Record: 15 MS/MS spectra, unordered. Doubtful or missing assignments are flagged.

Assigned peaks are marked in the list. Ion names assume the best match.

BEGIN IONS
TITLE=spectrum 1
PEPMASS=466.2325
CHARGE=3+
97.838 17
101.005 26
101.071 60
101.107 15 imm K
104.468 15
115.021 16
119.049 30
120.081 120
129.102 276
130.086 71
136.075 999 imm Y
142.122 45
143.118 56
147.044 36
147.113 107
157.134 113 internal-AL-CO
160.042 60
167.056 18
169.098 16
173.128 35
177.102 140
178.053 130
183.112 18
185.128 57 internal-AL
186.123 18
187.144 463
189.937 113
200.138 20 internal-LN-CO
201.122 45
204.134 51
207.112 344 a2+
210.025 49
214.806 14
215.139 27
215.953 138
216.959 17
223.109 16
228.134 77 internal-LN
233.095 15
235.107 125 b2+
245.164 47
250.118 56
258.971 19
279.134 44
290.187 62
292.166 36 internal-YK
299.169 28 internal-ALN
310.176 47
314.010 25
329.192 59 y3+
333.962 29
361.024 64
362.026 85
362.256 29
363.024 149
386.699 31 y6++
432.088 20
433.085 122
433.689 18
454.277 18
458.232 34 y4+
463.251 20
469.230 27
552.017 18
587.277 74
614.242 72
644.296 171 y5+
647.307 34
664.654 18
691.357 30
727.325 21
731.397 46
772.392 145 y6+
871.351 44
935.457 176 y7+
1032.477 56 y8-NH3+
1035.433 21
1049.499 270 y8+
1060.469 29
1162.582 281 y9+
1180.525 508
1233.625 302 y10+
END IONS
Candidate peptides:
#1 YALNYKE[Carbamidomethyl]EGPR (60%)
#2 YALNYK[Carbamidomethyl]EEGPR (5%)
#3 YALNYKEE[Carbamidomethyl]GPR (5%)
The site of the modification is ambiguous.

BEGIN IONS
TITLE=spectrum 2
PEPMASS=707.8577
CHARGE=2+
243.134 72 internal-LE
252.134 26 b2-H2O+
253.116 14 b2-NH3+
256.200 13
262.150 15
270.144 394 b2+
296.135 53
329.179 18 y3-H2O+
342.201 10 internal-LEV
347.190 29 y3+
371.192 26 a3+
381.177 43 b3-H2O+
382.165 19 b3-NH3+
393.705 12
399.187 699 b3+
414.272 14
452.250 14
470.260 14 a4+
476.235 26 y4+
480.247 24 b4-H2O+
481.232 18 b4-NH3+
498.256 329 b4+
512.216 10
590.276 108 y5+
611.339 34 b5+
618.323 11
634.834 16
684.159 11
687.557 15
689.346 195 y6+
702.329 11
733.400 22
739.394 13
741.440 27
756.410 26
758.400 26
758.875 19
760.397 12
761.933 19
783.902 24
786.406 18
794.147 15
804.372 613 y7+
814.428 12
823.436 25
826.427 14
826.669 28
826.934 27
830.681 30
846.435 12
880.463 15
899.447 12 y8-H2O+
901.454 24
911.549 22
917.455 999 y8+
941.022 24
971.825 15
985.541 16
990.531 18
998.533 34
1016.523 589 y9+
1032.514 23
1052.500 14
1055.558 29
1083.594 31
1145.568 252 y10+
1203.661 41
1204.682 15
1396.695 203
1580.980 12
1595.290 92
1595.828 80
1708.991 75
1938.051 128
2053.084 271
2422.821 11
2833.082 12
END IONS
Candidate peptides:
#1 [Formyl]-QLEVLDVNEEAK (70%)

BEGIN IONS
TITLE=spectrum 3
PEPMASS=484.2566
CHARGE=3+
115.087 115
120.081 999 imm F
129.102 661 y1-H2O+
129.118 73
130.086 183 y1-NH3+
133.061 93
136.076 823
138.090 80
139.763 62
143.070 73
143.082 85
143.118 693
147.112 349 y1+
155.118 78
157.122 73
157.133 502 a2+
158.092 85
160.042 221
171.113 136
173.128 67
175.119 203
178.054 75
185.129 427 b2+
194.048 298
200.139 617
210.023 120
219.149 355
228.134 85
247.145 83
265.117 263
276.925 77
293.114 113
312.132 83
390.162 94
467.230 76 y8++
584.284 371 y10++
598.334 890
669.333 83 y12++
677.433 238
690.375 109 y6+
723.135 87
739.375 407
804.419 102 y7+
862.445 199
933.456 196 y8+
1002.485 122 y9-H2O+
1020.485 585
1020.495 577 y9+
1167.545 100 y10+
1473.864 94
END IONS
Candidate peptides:
#1 IAVFSENAD[Carbamidomethyl]TAKK (60%)
#2 IAVFSENADTAK[Carbamidomethyl]K (10%)
The site of the modification is ambiguous.

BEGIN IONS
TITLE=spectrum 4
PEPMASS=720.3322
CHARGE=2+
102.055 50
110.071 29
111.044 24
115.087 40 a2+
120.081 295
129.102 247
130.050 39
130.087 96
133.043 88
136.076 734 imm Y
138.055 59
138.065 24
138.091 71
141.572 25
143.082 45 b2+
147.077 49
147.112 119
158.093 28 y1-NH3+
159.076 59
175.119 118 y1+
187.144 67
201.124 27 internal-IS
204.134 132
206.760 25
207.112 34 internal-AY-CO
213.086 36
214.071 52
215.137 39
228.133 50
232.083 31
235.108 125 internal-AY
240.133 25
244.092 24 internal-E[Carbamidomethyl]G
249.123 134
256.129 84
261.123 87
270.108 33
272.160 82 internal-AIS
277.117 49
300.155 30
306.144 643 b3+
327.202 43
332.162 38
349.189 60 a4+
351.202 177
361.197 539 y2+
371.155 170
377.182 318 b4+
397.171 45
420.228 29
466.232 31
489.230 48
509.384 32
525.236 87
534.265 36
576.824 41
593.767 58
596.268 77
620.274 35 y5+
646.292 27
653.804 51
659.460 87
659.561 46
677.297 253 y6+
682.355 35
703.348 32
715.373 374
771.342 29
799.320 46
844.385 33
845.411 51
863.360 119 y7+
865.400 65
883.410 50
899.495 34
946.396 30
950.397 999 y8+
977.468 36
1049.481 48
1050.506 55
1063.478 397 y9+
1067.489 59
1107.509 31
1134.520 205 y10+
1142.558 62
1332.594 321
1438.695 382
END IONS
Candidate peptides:
#1 AAYAISE[Carbamidomethyl]GGSDWR (55%)
#2 AAYAISEGGSD[Carbamidomethyl]WR (20%)
The site of the modification is ambiguous.

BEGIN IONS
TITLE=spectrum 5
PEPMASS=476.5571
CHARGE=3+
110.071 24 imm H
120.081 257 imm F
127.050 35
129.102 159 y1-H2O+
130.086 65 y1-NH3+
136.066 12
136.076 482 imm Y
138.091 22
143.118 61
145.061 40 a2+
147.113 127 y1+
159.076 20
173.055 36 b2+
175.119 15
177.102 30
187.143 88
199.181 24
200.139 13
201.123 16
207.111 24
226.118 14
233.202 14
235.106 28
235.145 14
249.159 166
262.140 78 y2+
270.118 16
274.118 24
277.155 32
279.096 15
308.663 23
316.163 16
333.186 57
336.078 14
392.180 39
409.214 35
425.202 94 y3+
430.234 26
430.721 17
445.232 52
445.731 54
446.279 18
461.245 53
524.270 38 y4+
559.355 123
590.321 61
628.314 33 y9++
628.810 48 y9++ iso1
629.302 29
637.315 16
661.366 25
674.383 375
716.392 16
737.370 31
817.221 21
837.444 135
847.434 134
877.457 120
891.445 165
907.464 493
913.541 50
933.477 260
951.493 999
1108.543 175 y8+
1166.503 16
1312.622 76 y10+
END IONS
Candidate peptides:
#1 DGFNH[Carbamidomethyl]IYVYDK (65%)

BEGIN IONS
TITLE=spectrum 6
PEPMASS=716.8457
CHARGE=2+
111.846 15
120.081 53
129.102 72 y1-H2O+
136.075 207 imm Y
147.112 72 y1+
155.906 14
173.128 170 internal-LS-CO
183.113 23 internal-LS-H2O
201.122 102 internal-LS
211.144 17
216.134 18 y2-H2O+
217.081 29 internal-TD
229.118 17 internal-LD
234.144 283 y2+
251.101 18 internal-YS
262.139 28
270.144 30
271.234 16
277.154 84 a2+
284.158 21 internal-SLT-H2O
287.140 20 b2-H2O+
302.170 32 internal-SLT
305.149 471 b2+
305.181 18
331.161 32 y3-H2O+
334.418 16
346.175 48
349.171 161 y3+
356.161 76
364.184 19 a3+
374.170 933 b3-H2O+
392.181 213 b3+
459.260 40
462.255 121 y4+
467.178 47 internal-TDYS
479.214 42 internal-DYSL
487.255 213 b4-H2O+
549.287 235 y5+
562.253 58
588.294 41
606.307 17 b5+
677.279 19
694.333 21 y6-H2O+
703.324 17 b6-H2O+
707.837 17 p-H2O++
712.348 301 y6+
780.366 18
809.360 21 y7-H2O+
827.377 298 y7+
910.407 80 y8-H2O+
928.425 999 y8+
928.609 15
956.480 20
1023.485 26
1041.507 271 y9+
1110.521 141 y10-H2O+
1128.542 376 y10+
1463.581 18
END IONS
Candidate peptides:
#1 [Formyl]-YLSLTDYSLDSK (85%)
Cleavages seen: 10 of 11 | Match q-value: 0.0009

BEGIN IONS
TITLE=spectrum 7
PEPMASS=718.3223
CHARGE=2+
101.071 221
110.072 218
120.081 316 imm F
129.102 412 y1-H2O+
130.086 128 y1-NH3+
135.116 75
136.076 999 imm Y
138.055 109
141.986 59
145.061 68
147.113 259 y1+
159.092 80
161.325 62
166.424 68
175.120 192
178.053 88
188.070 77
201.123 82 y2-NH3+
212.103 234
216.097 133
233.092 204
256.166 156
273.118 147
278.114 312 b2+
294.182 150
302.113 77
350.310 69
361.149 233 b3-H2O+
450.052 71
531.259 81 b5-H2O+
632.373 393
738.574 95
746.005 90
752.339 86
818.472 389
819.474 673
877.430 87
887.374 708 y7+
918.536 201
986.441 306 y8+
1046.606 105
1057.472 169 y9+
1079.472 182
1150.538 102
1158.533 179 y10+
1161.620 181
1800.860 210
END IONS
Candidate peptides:
#1 YNTAVFS[Formyl]DEYAK (35%)

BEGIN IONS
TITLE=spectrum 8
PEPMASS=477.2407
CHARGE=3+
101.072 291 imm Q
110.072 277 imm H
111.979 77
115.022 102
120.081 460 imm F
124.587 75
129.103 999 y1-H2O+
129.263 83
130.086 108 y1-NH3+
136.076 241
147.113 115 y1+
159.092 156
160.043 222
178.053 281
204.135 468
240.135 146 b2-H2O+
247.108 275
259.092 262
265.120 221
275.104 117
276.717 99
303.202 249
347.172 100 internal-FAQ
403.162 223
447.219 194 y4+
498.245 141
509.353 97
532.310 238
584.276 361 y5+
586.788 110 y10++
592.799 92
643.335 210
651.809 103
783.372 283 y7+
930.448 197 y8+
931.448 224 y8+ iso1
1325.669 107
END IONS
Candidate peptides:
#1 KEEIFAQHGD[Carbamidomethyl]AK (70%)

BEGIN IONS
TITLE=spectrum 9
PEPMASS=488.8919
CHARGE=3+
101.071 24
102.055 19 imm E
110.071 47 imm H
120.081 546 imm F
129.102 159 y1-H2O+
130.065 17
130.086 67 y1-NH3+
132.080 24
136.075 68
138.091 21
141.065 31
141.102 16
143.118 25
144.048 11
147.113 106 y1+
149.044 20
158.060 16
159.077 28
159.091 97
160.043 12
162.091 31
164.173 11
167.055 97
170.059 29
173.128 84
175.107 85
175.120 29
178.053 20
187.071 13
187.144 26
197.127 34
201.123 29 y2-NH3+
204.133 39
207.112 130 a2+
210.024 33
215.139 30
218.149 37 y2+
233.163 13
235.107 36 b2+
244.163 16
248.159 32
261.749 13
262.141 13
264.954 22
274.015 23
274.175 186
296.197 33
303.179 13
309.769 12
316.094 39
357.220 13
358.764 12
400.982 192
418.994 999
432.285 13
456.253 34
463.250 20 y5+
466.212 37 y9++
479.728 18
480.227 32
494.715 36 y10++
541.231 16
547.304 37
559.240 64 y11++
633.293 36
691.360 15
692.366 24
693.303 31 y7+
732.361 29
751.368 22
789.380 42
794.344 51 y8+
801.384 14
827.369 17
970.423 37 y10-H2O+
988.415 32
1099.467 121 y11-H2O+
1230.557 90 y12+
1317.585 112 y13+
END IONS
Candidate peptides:
#1 FSIEGHTDS[Formyl]TGSAK (80%)

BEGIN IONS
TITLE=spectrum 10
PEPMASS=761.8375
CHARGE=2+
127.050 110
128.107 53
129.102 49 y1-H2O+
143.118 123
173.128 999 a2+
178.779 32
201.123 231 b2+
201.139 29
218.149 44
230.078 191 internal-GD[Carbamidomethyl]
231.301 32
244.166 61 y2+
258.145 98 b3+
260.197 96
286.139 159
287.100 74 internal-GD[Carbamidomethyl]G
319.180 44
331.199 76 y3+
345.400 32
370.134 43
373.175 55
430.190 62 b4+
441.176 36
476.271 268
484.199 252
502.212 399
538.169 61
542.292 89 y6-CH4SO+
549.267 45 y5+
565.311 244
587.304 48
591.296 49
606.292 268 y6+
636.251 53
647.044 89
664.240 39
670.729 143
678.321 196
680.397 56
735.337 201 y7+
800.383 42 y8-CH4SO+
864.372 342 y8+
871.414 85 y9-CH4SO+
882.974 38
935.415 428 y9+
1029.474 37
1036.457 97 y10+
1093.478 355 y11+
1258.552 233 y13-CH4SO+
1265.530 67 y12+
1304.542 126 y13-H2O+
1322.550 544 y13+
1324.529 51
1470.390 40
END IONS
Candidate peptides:
#1 TVGD[Carbamidomethyl]GTAEEGAM[Oxidation]SPK (75%)

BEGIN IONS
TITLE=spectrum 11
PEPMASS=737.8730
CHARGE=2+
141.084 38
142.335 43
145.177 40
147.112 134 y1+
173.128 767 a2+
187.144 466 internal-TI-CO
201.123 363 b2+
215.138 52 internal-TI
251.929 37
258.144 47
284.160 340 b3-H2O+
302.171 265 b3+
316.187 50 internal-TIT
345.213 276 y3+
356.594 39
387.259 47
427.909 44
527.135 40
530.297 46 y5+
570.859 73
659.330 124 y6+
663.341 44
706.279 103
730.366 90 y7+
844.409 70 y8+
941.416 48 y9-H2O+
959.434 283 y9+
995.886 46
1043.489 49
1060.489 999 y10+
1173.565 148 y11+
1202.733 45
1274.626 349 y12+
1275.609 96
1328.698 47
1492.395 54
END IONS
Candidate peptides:
#1 TVTITS[Formyl]NAEGQPTK (90%)
Cleavages seen: 10 of 13 | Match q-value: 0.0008

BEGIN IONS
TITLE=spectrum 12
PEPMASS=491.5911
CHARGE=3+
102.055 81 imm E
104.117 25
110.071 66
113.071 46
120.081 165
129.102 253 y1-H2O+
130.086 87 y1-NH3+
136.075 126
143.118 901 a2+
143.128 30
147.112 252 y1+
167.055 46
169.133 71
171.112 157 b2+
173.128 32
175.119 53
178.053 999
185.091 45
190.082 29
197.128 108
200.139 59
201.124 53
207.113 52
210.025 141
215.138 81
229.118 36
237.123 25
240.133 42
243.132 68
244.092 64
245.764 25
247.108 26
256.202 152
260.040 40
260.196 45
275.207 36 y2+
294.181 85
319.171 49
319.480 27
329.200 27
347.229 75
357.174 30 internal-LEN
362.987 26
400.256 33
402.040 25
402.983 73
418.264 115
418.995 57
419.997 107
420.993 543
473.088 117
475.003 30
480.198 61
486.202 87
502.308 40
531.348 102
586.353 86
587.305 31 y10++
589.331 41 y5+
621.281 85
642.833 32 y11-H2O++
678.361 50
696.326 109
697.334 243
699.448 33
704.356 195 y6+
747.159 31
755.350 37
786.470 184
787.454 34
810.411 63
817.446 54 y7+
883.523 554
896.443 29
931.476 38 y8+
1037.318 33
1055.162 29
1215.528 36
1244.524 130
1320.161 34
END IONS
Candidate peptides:
#1 GIELENIDAAD[Carbamidomethyl]KK (70%)

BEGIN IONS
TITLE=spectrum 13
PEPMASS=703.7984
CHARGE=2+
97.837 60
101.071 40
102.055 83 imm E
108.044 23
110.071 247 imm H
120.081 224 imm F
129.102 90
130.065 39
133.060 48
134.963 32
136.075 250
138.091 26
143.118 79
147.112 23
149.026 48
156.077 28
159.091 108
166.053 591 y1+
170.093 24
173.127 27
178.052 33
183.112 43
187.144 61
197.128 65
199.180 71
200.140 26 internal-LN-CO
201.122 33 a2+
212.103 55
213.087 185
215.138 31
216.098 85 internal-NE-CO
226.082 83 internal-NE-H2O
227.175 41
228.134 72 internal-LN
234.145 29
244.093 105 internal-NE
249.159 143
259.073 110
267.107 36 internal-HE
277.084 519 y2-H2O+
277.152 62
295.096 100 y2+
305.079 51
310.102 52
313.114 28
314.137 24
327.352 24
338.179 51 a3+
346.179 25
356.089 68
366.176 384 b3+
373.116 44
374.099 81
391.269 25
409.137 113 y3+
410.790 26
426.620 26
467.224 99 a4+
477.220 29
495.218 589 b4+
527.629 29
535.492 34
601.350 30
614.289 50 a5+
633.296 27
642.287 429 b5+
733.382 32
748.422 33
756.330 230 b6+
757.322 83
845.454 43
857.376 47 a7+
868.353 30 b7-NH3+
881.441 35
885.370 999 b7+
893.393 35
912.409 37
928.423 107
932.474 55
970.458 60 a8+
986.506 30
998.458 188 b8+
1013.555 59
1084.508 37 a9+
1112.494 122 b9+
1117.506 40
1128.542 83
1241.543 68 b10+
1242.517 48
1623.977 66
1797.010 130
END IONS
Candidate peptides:
#1 [Formyl]-SLHEFNELNEM[Oxidation] (80%)

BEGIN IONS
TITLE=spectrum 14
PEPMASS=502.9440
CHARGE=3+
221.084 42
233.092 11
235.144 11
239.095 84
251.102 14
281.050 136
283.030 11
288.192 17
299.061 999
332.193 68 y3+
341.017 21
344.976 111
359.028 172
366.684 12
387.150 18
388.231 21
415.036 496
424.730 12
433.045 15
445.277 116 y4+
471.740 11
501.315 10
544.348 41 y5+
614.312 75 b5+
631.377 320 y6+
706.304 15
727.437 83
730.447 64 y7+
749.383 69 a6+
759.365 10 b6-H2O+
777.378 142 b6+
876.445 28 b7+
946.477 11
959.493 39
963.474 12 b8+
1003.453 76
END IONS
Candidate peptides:
#1 [Carbamidomethyl]-VKAEEYVSVLGQK (25%)
#2 VKAEE[Carbamidomethyl]YVSVLGQK (25%)
#3 VKAE[Carbamidomethyl]EYVSVLGQK (20%)
#4 VK[Carbamidomethyl]AEEYVSVLGQK (5%)
The site of the modification is ambiguous.

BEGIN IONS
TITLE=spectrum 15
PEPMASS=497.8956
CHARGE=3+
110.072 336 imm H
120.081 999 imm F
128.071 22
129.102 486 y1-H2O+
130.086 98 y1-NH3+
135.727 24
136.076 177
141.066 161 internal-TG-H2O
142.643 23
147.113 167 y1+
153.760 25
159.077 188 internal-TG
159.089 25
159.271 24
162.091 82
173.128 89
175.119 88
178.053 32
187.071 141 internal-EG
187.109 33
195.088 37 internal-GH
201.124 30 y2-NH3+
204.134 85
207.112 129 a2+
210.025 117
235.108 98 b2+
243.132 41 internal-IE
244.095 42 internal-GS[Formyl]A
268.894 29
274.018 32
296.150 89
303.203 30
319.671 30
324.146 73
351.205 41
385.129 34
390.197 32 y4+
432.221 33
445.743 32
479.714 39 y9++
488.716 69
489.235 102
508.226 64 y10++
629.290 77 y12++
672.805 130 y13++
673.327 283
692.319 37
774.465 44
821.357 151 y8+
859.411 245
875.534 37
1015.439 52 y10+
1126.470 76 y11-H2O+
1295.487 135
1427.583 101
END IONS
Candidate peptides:
#1 FSIEGHTDNTGS[Formyl]AK (60%)
#2 FSIEGHT[Formyl]DNTGSAK (25%)
The site of the modification is ambiguous.

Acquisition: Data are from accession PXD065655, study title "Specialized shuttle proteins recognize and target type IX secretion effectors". The sample originates from Flavobacterium johnsoniae. Proteins were proteolysed with trypsin. Instrument of acquisition: Q Exactive Plus. Fragments with a clear isotope pattern were recalculated as singly charged ions.